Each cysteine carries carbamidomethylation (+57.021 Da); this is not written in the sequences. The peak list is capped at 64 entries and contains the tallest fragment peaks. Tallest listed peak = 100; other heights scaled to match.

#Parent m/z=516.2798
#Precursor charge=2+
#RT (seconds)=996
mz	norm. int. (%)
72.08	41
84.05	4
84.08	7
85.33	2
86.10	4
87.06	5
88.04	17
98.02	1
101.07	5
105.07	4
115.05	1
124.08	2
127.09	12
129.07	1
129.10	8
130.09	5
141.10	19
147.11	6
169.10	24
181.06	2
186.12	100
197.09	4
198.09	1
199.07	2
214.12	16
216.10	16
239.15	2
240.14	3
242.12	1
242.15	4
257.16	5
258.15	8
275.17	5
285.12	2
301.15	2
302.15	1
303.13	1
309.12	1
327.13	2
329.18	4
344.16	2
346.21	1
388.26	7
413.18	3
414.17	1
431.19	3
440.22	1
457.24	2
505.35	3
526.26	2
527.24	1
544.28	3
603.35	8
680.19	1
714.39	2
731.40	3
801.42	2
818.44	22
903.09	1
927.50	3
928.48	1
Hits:
1) NVSQSQLQK 0.99
Modifications: none
Molecular formula: C42H74N14O16
Calculated monoisotopic mass: 1030.5407 Da
Share of listed intensity explained: 71%
Cleavages seen: 6 of 8
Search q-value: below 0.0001
Protein: Poly(A) RNA polymerase, mitochondrial (MTPAP, Q9NVV4)
Residues: 489-497
Taxon: Homo sapiens
Observed mass: 1030.545 Da
Ion assignments: a2+ = 186.12, immonium V = 72.08, y7+ = 818.44, b2+ = 214.12, int. SQ = 216.10, y5+ = 603.35, y1-H2O+ = 129.10, y2-NH3+ = 258.15, immonium K-NH3 = 84.08, y3+ = 388.26, y1+ = 147.11, y2+ = 275.17, a1+ = 87.06, y1-NH3+ = 130.09, immonium Q = 101.07, y2-H2O+ = 257.16, int. QL = 242.15, immonium L/I = 86.10, int. SQL = 329.18, immonium Q-NH3 = 84.05, b2-NH3+ = 197.09, int. SQSQ = 431.19, y6-NH3+ = 714.39, y7-NH3+ = 801.42, int. QSQL = 457.24, int. QSQ = 344.16, int. SQS-H2O = 285.12, b3+ = 301.15, int. SQS = 303.13, int. SQ-H2O = 198.09

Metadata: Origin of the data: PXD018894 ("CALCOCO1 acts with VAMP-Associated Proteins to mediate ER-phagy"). The sample was prepared from Homo sapiens. Protease for the digest: trypsin. Acquired on Q Exactive with HCD.